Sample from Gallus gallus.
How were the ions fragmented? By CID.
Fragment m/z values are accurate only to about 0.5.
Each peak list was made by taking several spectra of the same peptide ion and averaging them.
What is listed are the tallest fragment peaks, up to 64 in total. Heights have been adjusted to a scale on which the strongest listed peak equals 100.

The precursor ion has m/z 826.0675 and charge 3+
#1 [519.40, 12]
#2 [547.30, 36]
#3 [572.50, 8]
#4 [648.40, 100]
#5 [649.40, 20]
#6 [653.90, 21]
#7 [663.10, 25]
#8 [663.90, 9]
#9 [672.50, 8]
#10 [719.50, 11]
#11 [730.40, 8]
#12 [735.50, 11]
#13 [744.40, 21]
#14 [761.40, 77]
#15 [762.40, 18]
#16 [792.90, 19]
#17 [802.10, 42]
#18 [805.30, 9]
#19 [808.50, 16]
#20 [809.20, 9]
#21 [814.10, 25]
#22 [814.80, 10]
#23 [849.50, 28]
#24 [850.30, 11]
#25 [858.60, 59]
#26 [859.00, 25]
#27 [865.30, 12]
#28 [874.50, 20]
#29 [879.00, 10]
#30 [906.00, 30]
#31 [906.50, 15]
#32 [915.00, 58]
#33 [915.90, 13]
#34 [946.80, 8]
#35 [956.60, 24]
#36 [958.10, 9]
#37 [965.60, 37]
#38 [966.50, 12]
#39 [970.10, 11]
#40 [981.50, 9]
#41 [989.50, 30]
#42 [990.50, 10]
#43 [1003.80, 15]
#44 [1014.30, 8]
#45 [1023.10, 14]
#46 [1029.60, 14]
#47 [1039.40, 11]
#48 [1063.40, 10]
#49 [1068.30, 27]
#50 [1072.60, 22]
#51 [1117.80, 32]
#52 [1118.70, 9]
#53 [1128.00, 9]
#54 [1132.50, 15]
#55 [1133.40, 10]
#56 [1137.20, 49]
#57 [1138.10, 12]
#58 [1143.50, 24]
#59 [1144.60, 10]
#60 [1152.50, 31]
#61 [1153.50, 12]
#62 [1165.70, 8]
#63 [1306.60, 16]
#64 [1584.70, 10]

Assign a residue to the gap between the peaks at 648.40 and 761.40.
The distance between the peaks is 113.00, which fits the residue mass of leucine or isoleucine (L/I), 113.08.

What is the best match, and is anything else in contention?
ELVENYRQEYYDLITDVEGK (prob. 99%)

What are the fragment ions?
547.30: y5 | 648.40: y6 | 761.40: y7 | 874.50: y8 | 989.50: y9 | 1152.50: y10 | 946.80: y15++ | 1003.80: y16++ | 1068.30: y17++ | 1117.80: y18++ | 663.10: b10++ | 802.10: b12++ | 858.60: b13++ | 915.00: b14++ | 965.60: b15++ | 1023.10: b16++ | 1072.60: b17++ | 1137.20: b18++ | 1165.70: b19++ | 730.40: b6-H2O | 1143.50: b9-H2O | 1306.60: b10-H2O | 653.90: b10-H2O++ | 735.50: b11-H2O++ | 1584.70: b12-H2O | 792.90: b12-H2O++ | 849.50: b13-H2O++ | 906.00: b14-H2O++ | 956.60: b15-H2O++ | 1128.00: b18-H2O++ | 744.40: b11++ or y7-NH3 | 649.40: y6 13C | 762.40: y7 13C | 990.50: y9 13C | 1144.60: b9-H2O 13C | 1153.50: y10 13C